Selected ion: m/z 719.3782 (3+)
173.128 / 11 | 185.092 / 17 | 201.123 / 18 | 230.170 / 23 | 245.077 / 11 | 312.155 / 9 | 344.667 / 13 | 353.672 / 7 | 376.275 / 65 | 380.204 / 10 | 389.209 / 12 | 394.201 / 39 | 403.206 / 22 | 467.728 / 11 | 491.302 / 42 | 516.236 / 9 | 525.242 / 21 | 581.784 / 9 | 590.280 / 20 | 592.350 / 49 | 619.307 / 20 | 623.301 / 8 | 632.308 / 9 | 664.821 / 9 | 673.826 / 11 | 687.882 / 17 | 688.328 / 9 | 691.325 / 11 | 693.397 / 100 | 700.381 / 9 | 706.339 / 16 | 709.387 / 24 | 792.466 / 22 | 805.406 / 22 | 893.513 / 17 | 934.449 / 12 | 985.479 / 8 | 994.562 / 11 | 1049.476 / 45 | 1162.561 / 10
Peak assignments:
* 376.275 = y1 +K(tmt)
* 491.302 = y2 +D
* 592.350 = y3 +T
* 693.397 = y4 +T
* 792.466 = y5 +V
* 893.513 = y6 +T
* 994.562 = y7 +T
* 619.307 = b4
* 706.339 = b5 +S
* 805.406 = b6 +V
* 934.449 = b7 +E
* 1049.476 = b8 +D
* 1162.561 = b9 +L
* 688.328 = b5-H2O
* 985.479 = b8-CH4SO
* 173.128 = TV-CO internal
* 201.123 = TV internal
* 245.077 = ED internal
* 230.170 = intact tag
Peptide matches:
* (tmt)-GQGM(ox)SVEDLTTVTTDK(tmt) (confident, 99%)
Mods: a TMT 6/10/11-plex tag on the N-terminus, oxidation on M4 and a TMT 6/10/11-plex tag on K16 | Mass error: +2.0 ppm | Intensity explained: 63% | Protein's organism: Oceanidesulfovibrio marinus | Precursor neutral mass: 2155.113 Da | Stretches of unproven order: G1-M4

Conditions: The sample derives from Oceanidesulfovibrio marinus. Recorded for this sample: run type: fraction series; strain: CS1; material: cells. The digestion used trypsin. Fragmentation was carried out by HCD, with Q Exactive Plus as the instrument.